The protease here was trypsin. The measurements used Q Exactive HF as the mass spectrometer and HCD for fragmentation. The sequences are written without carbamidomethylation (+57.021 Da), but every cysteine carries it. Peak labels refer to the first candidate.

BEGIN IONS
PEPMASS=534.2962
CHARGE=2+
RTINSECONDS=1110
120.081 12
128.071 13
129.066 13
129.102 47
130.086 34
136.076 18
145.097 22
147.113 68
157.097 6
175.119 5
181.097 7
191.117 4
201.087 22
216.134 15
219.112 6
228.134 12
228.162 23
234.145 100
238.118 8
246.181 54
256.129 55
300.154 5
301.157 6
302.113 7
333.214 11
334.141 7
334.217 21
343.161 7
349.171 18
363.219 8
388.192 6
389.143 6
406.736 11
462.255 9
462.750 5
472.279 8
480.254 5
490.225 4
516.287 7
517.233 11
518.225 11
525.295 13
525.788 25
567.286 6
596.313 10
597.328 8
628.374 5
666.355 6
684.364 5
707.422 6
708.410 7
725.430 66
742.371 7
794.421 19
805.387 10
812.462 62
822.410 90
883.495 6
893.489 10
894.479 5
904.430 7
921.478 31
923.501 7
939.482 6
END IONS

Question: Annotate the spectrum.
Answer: 128.071 [b1] | 129.102 [y1-H2O] | 130.086 [y1-NH3] | 147.113 [y1] | 228.134 [a2] | 238.118 [b2-H2O] | 246.181 [y2] | 256.129 [b2] | 343.161 [b3] | 363.219 [y6++] | 406.736 [y7++] | 462.255 [y8-NH3++] | 472.279 [y4] | 480.254 [int PRPE] | 525.295 [p-H2O++] | 525.788 [p-NH3++] | 596.313 [b5] | 628.374 [y5] | 707.422 [y6-H2O] | 708.410 [y6-NH3] | 725.430 [y6] | 805.387 [b7-NH3] | 812.462 [y7] | 822.410 [b7] | 893.489 [a8] | 921.478 [b8] | 923.501 [y8-NH3]

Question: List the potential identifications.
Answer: [Formyl]-VQSPRPEVK, fairly confident, 90%

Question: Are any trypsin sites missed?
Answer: Missed cleavages: none.

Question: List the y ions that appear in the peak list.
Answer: y1, y2, y4, y5, y6 and y7.

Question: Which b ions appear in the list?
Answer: b1, b2, b3, b5, b7 and b8.